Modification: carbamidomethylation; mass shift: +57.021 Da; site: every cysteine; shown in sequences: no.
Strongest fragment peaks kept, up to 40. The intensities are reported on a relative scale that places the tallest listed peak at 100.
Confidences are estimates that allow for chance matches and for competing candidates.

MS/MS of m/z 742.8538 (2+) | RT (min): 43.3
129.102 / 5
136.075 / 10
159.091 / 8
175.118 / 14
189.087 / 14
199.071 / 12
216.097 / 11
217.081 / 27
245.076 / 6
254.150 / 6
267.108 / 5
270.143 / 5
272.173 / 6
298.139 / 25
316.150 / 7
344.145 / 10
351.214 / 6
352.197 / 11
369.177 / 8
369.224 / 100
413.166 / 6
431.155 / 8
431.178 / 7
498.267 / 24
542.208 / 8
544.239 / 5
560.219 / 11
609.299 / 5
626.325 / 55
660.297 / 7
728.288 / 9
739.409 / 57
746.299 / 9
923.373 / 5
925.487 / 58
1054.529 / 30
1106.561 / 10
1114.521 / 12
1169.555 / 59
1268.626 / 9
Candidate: DTVDEWIQEPPR
Probability correct: 99%
Also possible: none
Monoisotopic mass: 1483.6943 Da
Mass error: -0.9 ppm
Intensity explained: 88%
Backbone bonds with an ion: 10 of 11
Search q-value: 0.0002
Protein match: Elongation factor Tu (tuf, A0A2A6EK37)
Position in protein: 195-206
Termini: one end was not made by the enzyme
Order taken from the database: D1-T2
Annotation:
ion	m/z
W immonium	159.091
y1	175.118
a2	189.087
b2-H2O	199.071
b2	217.081
int(DE)	245.076
y2	272.173
b3-H2O	298.139
b3	316.150
int(VDE)	344.145
y3-H2O	351.214
y3-NH3	352.197
y3	369.224
b4-H2O	413.166
int(DEW)	431.155
b4	431.178
y4	498.267
b5-H2O	542.208
int(DEWI)	544.239
b5	560.219
y5-NH3	609.299
y5	626.325
b6-H2O	728.288
y6	739.409
b6	746.299
y7	925.487
y8	1054.529
y9	1169.555
y10	1268.626

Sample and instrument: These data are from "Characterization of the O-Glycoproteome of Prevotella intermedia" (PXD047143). Sample from Prevotella intermedia ATCC 25611 = DSM 20706. Experimental condition: strain: ATCC 25611. Digestion was done with trypsin. MS instrument: Orbitrap Fusion Lumos.